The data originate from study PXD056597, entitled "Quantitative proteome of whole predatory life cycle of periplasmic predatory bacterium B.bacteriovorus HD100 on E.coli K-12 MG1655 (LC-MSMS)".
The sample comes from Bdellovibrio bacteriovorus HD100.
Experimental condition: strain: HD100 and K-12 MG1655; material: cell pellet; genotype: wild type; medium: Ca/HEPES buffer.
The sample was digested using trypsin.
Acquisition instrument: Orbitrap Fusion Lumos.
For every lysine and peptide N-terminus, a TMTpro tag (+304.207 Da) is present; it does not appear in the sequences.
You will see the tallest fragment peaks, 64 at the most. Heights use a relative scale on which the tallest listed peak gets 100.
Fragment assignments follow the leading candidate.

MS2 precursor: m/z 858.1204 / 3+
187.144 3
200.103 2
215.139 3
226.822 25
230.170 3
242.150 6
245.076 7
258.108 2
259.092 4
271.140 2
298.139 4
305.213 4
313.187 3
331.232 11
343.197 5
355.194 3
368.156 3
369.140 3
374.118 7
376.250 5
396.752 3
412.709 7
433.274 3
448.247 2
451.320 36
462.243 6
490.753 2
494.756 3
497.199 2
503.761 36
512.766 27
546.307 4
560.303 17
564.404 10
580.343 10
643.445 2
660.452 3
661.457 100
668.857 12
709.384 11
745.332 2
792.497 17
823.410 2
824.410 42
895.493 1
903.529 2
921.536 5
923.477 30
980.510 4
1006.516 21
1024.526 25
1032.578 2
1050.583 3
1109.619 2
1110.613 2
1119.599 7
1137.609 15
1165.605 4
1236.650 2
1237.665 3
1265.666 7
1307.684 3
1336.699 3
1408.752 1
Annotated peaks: 451.320 = y1, 564.404 = y2, 661.457 = y3, 331.232 = y3 2+, 792.497 = y4, 396.752 = y4 2+, 921.536 = y5, 1050.583 = y6, 1165.605 = y7, 1236.650 = y8, 1307.684 = y9, 376.250 = b1, 433.274 = b2, 580.343 = b3, 709.384 = b4, 824.410 = b5, 923.477 = b6, 1024.526 = b7, 1137.609 = b8, 1265.666 = b9, 1336.699 = b10, 643.445 = y3-H2O, 903.529 = y5-H2O, 1032.578 = y6-H2O, 1006.516 = b7-H2O, 1119.599 = b8-H2O, 1109.619 = a8, 187.144 = TL-CO internal, 200.103 = QA internal, 215.139 = TL internal, 242.150 = LQ internal, 245.076 = ED internal, 258.108 = AAD internal, 259.092 = EE internal, 271.140 = QAA internal, 313.187 = LQA internal, 343.197 = TLQ internal, 374.118 = DEE internal, 305.213 = intact tag, 1110.613 = a8 M+1
Hits: {"AGFEDVTLQAADEEMPLK": "very strong"}
Mods: only the fixed ones | Precursor mass error: +0.2 ppm | Share of listed intensity explained: 71% | Bonds covered: 17 of 17 | From protein: DUF4403 family protein (Bd2538, Q6MK73) | Organism: Bdellovibrio bacteriovorus | Residues whose order the peaks leave open: none